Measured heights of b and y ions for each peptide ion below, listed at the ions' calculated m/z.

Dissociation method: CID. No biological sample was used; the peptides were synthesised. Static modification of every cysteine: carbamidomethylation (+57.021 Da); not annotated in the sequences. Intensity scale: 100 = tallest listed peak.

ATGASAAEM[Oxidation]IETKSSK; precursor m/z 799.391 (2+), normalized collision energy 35
234.145 : 4 = y2
301.151 : 7 = b4
321.177 : 29 = y3
388.183 : 14 = b5
449.272 : 19 = y4
459.220 : 15 = b6
470.244 : 14 = y8^2
530.257 : 29 = b7
550.320 : 73 = y5
570.284 : 56 = y10^2
639.306 : 11 = b13^2
649.319 : 59 = y12^2
659.299 : 40 = b8
679.362 : 68 = y6
684.837 : 54 = y13^2
713.348 : 100 = y14^2
726.338 : 61 = b15^2
792.446 : 37 = y7
806.335 : 15 = b9
919.419 : 46 = b10
939.482 : 78 = y8
1048.462 : 22 = b11
1068.524 : 92 = y9
1139.561 : 97 = y10
1149.509 : 21 = b12
1210.598 : 52 = y11
1277.604 : 25 = b13
1297.630 : 40 = y12
1364.636 : 17 = b14
1425.689 : 8 = y14
1451.668 : 22 = b15

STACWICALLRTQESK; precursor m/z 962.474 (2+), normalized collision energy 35
363.187 : 3 = y3
420.155 : 4 = b4
491.246 : 5 = y4
523.304 : 3 = y9^2
592.294 : 15 = y5
603.319 : 6 = y10^2
606.234 : 7 = b5
659.861 : 7 = y11^2
666.831 : 3 = b11^2
717.355 : 4 = b12^2
719.318 : 6 = b6
748.395 : 58 = y6
752.901 : 14 = y12^2
781.384 : 6 = b13^2
832.916 : 39 = y13^2
845.906 : 9 = b14^2
861.479 : 44 = y7
868.435 : 25 = y14^2
879.349 : 6 = b7
889.422 : 10 = b15^2
918.958 : 29 = y15^2
950.386 : 7 = b8
974.563 : 26 = y8
1045.600 : 43 = y9
1063.470 : 9 = b9
1176.554 : 9 = b10
1205.631 : 100 = y10
1318.715 : 49 = y11
1332.655 : 38 = b11
1433.703 : 17 = b12
1504.794 : 21 = y12
1561.761 : 22 = b13
1664.825 : 3 = y13
1690.804 : 48 = b14
1735.862 : 2 = y14
1777.836 : 7 = b15

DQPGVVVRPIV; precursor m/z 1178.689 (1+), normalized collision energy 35
484.324 : 1 = y4
497.235 : 1 = b5
583.393 : 1 = y5
596.304 : 1 = b6
682.461 : 1 = y6
695.372 : 1 = b7
781.529 : 1 = y7
838.551 : 2 = y8
851.473 : 4 = b8
935.604 : 5 = y9
948.526 : 1 = b9
1061.610 : 3 = b10
1063.662 : 100 = y10

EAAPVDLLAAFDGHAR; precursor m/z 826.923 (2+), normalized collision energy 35
246.156 : 2 = y2
272.124 : 1 = b3
369.177 : 2 = b4
383.215 : 7 = y3
440.236 : 16 = y4
468.245 : 3 = b5
479.249 : 1 = y9^2
535.791 : 1 = y10^2
555.263 : 19 = y5
583.272 : 3 = b6
593.304 : 6 = y11^2
691.365 : 100 = y13^2
696.356 : 12 = b7
702.332 : 38 = y6
704.349 : 5 = b14^2
726.883 : 18 = y14^2
762.402 : 12 = y15^2
773.369 : 44 = y7
809.440 : 54 = b8
844.406 : 55 = y8
880.477 : 11 = b9
951.515 : 10 = b10
957.490 : 31 = y9
1070.574 : 14 = y10
1098.583 : 5 = b11
1185.601 : 12 = y11
1213.610 : 4 = b12
1270.631 : 1 = b13
1284.670 : 4 = y12
1381.722 : 9 = y13
1407.690 : 4 = b14
1452.759 : 1 = y14
1478.727 : 3 = b15
1523.797 : 2 = y15

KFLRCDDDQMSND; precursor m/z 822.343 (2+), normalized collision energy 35
248.088 : 2 = y2
276.171 : 3 = b2
335.120 : 10 = y3
389.255 : 2 = b3
410.710 : 3 = b6^2
466.160 : 15 = y4
468.224 : 1 = b7^2
525.737 : 7 = b8^2
545.356 : 14 = b4
589.767 : 19 = b9^2
594.219 : 24 = y5
628.219 : 5 = y10^2
655.287 : 29 = b10^2
684.761 : 2 = y11^2
698.803 : 37 = b11^2
705.386 : 5 = b5
709.246 : 15 = y6
755.824 : 86 = b12^2
758.296 : 83 = y12^2
824.273 : 1 = y7
935.440 : 69 = b7
939.300 : 2 = y8
1050.467 : 100 = b8
1099.330 : 4 = y9
1178.526 : 36 = b9
1255.431 : 5 = y10
1309.566 : 27 = b10
1368.516 : 10 = y11
1396.598 : 2 = b11
1515.584 : 15 = y12